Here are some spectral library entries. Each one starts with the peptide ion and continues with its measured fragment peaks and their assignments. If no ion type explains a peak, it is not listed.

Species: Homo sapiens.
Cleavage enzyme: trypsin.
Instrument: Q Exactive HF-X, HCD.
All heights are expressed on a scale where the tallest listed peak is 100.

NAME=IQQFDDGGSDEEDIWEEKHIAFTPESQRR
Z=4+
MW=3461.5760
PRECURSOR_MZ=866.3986
pico 242.149 intens. 100 b2+
pico 957.485 intens. 63 y15++
pico 906.420 intens. 60 y23+++ M+1
pico 370.204 intens. 42 b3+
pico 546.278 intens. 38 y9++
pico 671.353 intens. 31 y11++
pico 1014.014 intens. 29 y16++
pico 982.760 intens. 27 y25+++
pico 1031.792 intens. 26 y26+++
pico 1136.043 intens. 26 y18++
pico 944.427 intens. 25 y24+++
pico 864.440 intens. 24 y14++
pico 1071.539 intens. 24 y17++
pico 1358.604 intens. 22 y23++
pico 437.229 intens. 21 y7++
pico 906.086 intens. 21 y23+++
pico 1127.557 intens. 17 y18-NH3++
pico 799.916 intens. 16 y13++
pico 1074.471 intens. 14 y27+++
pico 1200.565 intens. 13 y19++
Match probability: 99%